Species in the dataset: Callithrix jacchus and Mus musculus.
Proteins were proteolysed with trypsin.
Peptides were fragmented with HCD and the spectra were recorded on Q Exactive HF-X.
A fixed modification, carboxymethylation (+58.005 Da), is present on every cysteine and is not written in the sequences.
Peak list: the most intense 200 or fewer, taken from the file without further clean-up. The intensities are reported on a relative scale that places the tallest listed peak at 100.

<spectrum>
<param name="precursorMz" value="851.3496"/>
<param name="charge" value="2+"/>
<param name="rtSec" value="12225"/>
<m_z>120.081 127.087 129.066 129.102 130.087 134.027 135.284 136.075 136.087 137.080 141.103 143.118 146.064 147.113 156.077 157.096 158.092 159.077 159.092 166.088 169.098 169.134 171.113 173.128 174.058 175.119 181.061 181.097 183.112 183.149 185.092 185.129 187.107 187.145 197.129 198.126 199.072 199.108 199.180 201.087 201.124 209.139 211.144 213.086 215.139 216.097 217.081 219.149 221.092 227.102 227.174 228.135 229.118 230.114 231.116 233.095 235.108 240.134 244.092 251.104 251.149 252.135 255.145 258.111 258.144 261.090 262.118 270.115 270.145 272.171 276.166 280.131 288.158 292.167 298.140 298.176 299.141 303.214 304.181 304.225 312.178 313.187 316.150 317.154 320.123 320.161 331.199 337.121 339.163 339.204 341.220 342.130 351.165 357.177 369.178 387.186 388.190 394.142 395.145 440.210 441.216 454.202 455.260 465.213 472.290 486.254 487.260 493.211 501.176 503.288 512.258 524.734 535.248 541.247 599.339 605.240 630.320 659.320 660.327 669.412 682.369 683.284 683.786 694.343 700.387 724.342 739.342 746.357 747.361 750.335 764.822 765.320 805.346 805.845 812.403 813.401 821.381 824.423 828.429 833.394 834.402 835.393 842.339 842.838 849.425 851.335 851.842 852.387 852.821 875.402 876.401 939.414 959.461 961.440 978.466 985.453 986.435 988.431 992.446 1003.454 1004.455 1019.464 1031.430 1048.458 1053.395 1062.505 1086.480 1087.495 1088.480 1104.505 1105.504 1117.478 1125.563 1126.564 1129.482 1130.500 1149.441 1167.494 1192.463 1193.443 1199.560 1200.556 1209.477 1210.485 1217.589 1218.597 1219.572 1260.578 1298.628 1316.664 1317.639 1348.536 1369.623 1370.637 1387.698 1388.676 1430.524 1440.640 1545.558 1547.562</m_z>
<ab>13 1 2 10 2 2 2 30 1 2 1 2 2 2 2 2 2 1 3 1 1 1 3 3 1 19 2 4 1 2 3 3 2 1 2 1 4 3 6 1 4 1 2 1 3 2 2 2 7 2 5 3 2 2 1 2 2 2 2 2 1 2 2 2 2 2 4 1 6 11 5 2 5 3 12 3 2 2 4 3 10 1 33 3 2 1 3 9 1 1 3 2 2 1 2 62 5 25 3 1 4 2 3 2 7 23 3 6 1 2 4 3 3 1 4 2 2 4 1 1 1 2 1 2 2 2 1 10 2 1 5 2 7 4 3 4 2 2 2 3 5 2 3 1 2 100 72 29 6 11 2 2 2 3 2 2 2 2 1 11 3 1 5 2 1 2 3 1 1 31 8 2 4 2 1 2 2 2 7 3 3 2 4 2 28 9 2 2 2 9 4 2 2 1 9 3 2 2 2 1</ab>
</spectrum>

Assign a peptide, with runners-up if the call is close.
[+42.0106]-MYGVCGCCGALRPR
Reliability: 98%

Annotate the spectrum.
- immonium Y, 136.08
- immonium Y+i, 137.08
- a1, 146.06
- y1-NH3, 158.09
- b1, 174.06
- y1, 175.12
- y2-NH3, 255.15
- y2, 272.17
- YGV internal, 320.16
- b2, 337.12
- b3, 394.14
- b3+i, 395.15
- a4, 465.21
- b4, 493.21
- y9²⁺, 524.73
- y10²⁺, 605.24
- y6, 669.41
- y12²⁺, 683.28
- y12²⁺+i, 683.79
- y13²⁺, 764.82
- y13²⁺+i, 765.32
- y7-NH3, 813.40
- p-H2O²⁺, 842.34
- p-H2O²⁺+i, 842.84
- y9-NH3, 1031.43
- y9, 1048.46
- y10-NH3, 1192.46
- y10, 1209.48
- y10+i, 1210.49
- y12-NH3, 1348.54
- b12, 1430.52

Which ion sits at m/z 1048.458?
That's y9 at m/z 1048.458, in other words the last 9 residues (GCCGALRPR), charge 1+.